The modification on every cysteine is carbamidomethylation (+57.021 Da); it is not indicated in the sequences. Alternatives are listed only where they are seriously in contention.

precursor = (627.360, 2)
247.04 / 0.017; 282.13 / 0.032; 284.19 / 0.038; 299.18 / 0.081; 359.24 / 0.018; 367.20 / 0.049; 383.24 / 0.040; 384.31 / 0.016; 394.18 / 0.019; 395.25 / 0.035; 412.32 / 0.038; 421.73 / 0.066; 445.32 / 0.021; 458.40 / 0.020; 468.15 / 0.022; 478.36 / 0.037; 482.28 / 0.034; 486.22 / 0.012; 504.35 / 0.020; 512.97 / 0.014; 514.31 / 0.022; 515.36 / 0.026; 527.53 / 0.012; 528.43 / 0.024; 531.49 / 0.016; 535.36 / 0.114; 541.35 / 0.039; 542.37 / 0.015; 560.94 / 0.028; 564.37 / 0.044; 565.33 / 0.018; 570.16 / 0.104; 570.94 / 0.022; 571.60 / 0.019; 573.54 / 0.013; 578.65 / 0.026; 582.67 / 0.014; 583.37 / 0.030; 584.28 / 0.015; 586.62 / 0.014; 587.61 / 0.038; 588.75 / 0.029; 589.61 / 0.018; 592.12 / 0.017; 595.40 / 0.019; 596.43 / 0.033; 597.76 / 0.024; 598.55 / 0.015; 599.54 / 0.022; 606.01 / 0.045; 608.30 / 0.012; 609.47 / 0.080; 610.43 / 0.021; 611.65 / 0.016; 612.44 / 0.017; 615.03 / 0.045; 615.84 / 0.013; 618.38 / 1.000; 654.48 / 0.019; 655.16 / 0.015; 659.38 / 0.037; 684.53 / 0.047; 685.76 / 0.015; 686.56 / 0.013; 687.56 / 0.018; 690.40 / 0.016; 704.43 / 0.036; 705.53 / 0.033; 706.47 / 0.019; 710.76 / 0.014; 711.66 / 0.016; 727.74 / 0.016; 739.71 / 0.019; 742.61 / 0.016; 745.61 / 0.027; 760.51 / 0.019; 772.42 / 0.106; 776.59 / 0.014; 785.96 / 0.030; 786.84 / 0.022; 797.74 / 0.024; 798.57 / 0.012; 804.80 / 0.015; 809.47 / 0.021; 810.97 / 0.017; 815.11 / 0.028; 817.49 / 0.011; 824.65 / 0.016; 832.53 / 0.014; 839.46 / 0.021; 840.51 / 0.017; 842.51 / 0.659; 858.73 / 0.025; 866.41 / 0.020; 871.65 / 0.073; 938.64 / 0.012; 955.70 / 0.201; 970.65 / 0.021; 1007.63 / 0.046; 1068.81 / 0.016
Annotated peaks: b3-17 = 282.13, b3 = 299.18, b4-17 = 395.25, b4 = 412.32, y4 = 458.40, y5 = 515.36, a6 = 596.43, precursor-18(2+) = 618.38, y8 = 842.51, y9 = 955.70
Proposed sequence: QGILPDN[Deamidated]GVVLK
Estimated probability: 90%
Mods: deamidation on N7; Calculated mass: 1252.7027 Da; Bonds covered: 4 of 11

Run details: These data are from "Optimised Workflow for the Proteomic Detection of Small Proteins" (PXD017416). The sample under study is from Bacillus subtilis subsp. subtilis str. 168. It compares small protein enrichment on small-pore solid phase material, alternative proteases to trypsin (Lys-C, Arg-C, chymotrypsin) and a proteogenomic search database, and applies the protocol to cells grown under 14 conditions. The sample: strain: 168 trp+; material: cells; extract: trypsin digest; method: LTQ Orbitrap Elite, CID. Proteins were cut into peptides with trypsin. Dissociation method: CID. Fragment masses are of low resolution, good to about 0.5 m/z.